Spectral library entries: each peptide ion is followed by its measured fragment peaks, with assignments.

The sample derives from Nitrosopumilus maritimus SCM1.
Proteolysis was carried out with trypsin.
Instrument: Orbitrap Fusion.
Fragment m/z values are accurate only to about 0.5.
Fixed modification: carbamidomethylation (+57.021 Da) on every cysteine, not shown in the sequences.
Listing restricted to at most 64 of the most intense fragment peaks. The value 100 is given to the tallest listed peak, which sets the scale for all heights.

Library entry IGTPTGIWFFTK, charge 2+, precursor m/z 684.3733
120.08: 43 imm(F)
129.12: 31 y1-H2O
130.15: 17
136.17: 15
147.17: 25 y1
159.04: 27 imm(W)
161.13: 11
171.16: 68 b2
173.16: 15
183.15: 16
185.18: 13
187.16: 30
189.11: 12
199.18: 44
201.18: 24
215.14: 17
226.16: 16
227.22: 20
228.18: 14
238.15: 13
244.24: 20 a3
248.21: 24 y2
272.22: 27 b3
341.30: 14 a4
357.22: 13
369.24: 12 b4
395.33: 32 y3
452.32: 11 b5-H2O
529.33: 22
542.34: 31 y4
543.31: 15 y4 iso1
548.87: 88 y9++
549.37: 61
568.78: 13
569.33: 12
581.35: 15
590.35: 86
590.81: 62
599.36: 14 y10++
618.89: 21
619.36: 20
643.31: 12
675.93: 15
702.48: 13
717.35: 12
728.44: 67 y5
729.48: 26 y5 iso1
802.52: 11
831.43: 14
841.50: 12 y6
871.46: 15
898.52: 65 y7
899.51: 32 y7 iso1
913.57: 16
918.49: 12
932.53: 13
950.57: 11
999.62: 68 y8
1000.53: 29 y8 iso1
1009.49: 20
1096.64: 100 y9
1097.67: 61 y9 iso1
1254.73: 23 y11
1255.66: 27
Confidence: almost certain, 99%

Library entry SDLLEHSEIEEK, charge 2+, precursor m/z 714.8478
129.14: 21 y1-H2O
130.14: 9
147.13: 17 y1
171.10: 10
175.11: 28 a2
181.12: 14
183.11: 9
199.16: 31
200.17: 41
201.13: 13
218.20: 13
227.17: 12
228.12: 12
258.13: 14 y2-H2O
276.21: 12 y2
288.26: 9 a3
294.21: 31
295.21: 17
312.24: 53
313.26: 35
314.16: 28
316.24: 18 b3
317.19: 10
319.31: 18
342.14: 16
373.32: 26
384.29: 12
397.29: 12
398.28: 19
399.24: 16
425.23: 10
426.39: 12
427.29: 24
469.31: 13
478.37: 14
479.30: 23
480.29: 10
497.37: 30
523.33: 11
529.46: 10
540.34: 16 b5-H2O
550.41: 11
568.33: 11
614.39: 22
667.43: 10
671.52: 13 y11++
696.47: 13
697.45: 34
698.40: 13
705.72: 27
706.31: 14
782.33: 9 b7
871.44: 23 y7
1000.57: 45 y8
1001.54: 59
1002.57: 100
1003.60: 87
1024.57: 11 b9
1071.55: 20
1115.61: 15
1116.73: 11
1153.61: 13 b10
1200.57: 18
1201.53: 14
Confidence: highly likely, 90%
Alternatives: SLDLEHSEIEEK (less likely, 10%)

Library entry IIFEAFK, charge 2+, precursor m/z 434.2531
99.10: 11
104.15: 10
120.14: 100 imm(F)
121.12: 8
129.12: 8 y1-H2O
130.18: 4
146.07: 3
147.15: 7 y1
159.12: 2
175.17: 12
187.13: 3
191.17: 7
199.22: 29 a2
200.24: 4
201.20: 3
207.13: 3
219.19: 3
227.23: 5 b2
233.23: 8
244.18: 2
249.18: 3
258.24: 3
261.16: 4
267.19: 46
268.21: 10
271.23: 5
276.24: 3 y2-H2O
277.19: 9 y2-NH3
286.23: 4
288.27: 78
289.24: 9
294.27: 12 y2
295.19: 14
341.22: 2
348.22: 20 y3-NH3
349.19: 3
365.29: 13 y3
366.28: 3 y3 iso1
371.27: 2
389.34: 9
390.24: 5
460.34: 19
461.32: 7
467.29: 2
475.33: 3 a4
487.36: 4
494.30: 6 y4
495.34: 3
497.24: 3
502.42: 9
503.40: 2
511.26: 2
573.41: 50
574.40: 17 b5
641.43: 32 y5
642.41: 14 y5 iso1
649.47: 11
650.43: 5
720.44: 13
721.42: 5
736.46: 17 y6-H2O
737.48: 7
754.49: 11 y6
755.44: 6 y6 iso1
Confidence: almost certain, 99%

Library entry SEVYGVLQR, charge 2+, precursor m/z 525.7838
115.10: 3
120.10: 10
126.03: 3
130.07: 4
136.07: 9 imm(Y)
147.06: 9
154.00: 5
171.05: 5
175.13: 8 y1
183.19: 2
189.11: 36 a2
190.03: 2
199.09: 3 b2-H2O
201.09: 8
205.15: 2
217.13: 78 b2
218.07: 7
227.06: 6
229.14: 3
235.17: 14
242.08: 2
243.07: 2
244.13: 76
245.11: 12
261.06: 5
263.17: 5
286.17: 4 y2-NH3
288.13: 2 a3
298.17: 4 b3-H2O
303.24: 6 y2
316.14: 24 b3
317.19: 4
320.17: 6
324.15: 7
333.17: 14
334.20: 3
341.17: 3
358.19: 6
360.25: 4
389.20: 3
399.06: 2
416.28: 18 y3
417.21: 4 y3 iso1
430.17: 3
508.20: 4
515.39: 8 y4
516.31: 2 y4 iso1
572.39: 75 y5
573.38: 19 y5 iso1
593.23: 4
621.30: 3
675.46: 2
692.41: 2
718.46: 5 y6-NH3
735.50: 100 y6
736.10: 3
736.49: 44
737.03: 2
789.29: 4
790.31: 3
821.53: 5
834.54: 49 y7
835.53: 21 y7 iso1
835.89: 4
Confidence: almost certain, 99%

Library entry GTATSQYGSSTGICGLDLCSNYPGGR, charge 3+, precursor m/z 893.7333
159.13: 11 b2
199.20: 12
217.22: 11
218.11: 6
227.21: 13
229.18: 6
245.20: 6
289.21: 8 y3
331.26: 12 b4
386.31: 100 y4
387.26: 15 y4 iso1
446.29: 15
493.31: 6
528.35: 7 b6-H2O
549.39: 22 y5
550.36: 6 y5 iso1
629.36: 7
663.38: 13 y6
691.36: 6 b7-H2O
692.35: 7 b7-NH3
709.43: 9 b7
726.44: 26
750.43: 37 y7
750.84: 6
751.46: 12
840.55: 8
861.52: 7 y16-H2O++
877.47: 6
910.47: 52 y8
911.50: 23 y8 iso1
912.41: 9
985.62: 14
986.68: 11
1002.55: 9
1023.53: 30 y9
1024.53: 13
1025.56: 16
1026.61: 17
1047.63: 25
1048.15: 22
1048.62: 16
1055.54: 13
1080.48: 7 b12-H2O
1098.26: 9
1098.66: 15 b12
1111.53: 7
1112.55: 7
1138.57: 39 y10
1139.56: 23 y10 iso1
1140.53: 8
1193.60: 8 b13-H2O
1211.61: 10 b13
1212.61: 6 b13 iso1
1227.36: 9
1230.66: 9
1308.67: 20 y12
1309.69: 15 y12 iso1
1310.65: 7
1341.72: 13
1392.78: 11
1393.67: 6
1468.68: 13 y13
1469.67: 10 y13 iso1
1527.78: 6
Confidence: almost certain, 99%